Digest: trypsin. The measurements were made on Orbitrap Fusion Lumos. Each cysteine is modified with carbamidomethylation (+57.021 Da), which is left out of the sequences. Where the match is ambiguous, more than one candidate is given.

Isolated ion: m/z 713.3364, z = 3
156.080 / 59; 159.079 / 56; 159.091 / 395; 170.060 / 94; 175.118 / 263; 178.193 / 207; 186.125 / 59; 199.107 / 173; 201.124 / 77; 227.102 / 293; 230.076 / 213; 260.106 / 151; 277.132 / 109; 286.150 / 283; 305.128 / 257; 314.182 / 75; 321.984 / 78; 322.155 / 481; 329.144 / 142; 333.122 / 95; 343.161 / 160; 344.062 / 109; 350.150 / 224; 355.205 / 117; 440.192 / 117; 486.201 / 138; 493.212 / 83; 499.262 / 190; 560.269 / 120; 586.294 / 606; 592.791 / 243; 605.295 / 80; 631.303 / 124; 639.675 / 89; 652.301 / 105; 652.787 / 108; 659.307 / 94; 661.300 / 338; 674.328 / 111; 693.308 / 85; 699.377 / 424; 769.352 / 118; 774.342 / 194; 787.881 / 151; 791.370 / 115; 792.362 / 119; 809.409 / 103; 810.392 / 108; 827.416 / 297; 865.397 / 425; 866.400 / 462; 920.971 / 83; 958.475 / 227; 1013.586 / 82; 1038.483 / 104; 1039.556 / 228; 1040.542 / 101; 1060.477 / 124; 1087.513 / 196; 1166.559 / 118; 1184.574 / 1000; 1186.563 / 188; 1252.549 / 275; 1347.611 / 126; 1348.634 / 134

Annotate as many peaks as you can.
355.205 [y3], 499.262 [y5], 586.294 [y6], 699.377 [y7], 958.475 [y9], 1087.513 [y10], 1184.574 [y11], 592.791 [y11^2+], 674.328 [y12^2+], 350.150 [b2], 791.370 [b6], 201.124 [y2-NH3], 1166.559 [y11-H2O], 774.342 [b6-NH3], 322.155 [a2], 329.144 [int DNV], 343.161 [int LDN], 486.201 [int PEMQ], 159.091 [Imm-W]

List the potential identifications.
WYLDNVYPEMQISGSHAK
Reliability: almost certain

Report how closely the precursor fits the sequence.
Using the theoretical m/z of 713.3386, one obtains an error of -3.0 ppm.

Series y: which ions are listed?
y3, y5, y6, y7, y9, y10, y11 and y12.